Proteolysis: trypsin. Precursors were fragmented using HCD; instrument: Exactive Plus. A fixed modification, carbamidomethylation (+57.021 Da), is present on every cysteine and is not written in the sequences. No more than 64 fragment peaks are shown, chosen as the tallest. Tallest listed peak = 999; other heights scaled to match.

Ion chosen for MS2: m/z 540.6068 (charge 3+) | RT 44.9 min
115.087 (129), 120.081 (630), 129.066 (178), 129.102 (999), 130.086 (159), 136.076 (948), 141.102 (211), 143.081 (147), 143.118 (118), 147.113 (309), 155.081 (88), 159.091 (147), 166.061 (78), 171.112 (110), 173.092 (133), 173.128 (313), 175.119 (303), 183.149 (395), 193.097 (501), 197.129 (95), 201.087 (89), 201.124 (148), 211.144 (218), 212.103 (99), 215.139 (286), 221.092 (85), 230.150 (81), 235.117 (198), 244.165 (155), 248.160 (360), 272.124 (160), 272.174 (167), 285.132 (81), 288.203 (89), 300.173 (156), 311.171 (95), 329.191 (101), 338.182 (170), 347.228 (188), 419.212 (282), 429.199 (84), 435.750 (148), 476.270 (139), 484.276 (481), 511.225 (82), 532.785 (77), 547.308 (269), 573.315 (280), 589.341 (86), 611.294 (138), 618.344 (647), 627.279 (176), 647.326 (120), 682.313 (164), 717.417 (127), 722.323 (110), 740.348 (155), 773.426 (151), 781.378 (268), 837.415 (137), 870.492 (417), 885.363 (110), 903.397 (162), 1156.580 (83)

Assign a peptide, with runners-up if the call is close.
{"GATPHFEYVAAEVTK": 0.99}

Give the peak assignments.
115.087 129 n/a
120.081 630 Imm-F
129.066 178 b2
129.102 999 y1-H2O
130.086 159 y1-NH3
136.076 948 Imm-Y
141.102 211 n/a
143.081 147 n/a
143.118 118 n/a
147.113 309 y1
155.081 88 n/a
159.091 147 n/a
166.061 78 n/a
171.112 110 n/a
173.092 133 n/a
173.128 313 n/a
175.119 303 n/a
183.149 395 n/a
193.097 501 n/a
197.129 95 n/a
201.087 89 n/a
201.124 148 n/a
211.144 218 n/a
212.103 99 b3-H2O
215.139 286 n/a
221.092 85 n/a
230.150 81 y2-H2O
235.117 198 n/a
244.165 155 n/a
248.160 360 y2
272.124 160 internal AAE
272.174 167 n/a
285.132 81 n/a
288.203 89 n/a
300.173 156 n/a
311.171 95 n/a
329.191 101 n/a
338.182 170 n/a
347.228 188 y3
419.212 282 n/a
429.199 84 n/a
435.750 148 n/a
476.270 139 y4
484.276 481 n/a
511.225 82 n/a
532.785 77 n/a
547.308 269 y5
573.315 280 n/a
589.341 86 n/a
611.294 138 b6
618.344 647 y6
627.279 176 n/a
647.326 120 y11²⁺
682.313 164 n/a
717.417 127 y7
722.323 110 b7-H2O
740.348 155 n/a
773.426 151 n/a
781.378 268 n/a
837.415 137 n/a
870.492 417 n/a
885.363 110 n/a
903.397 162 b8
1156.580 83 y10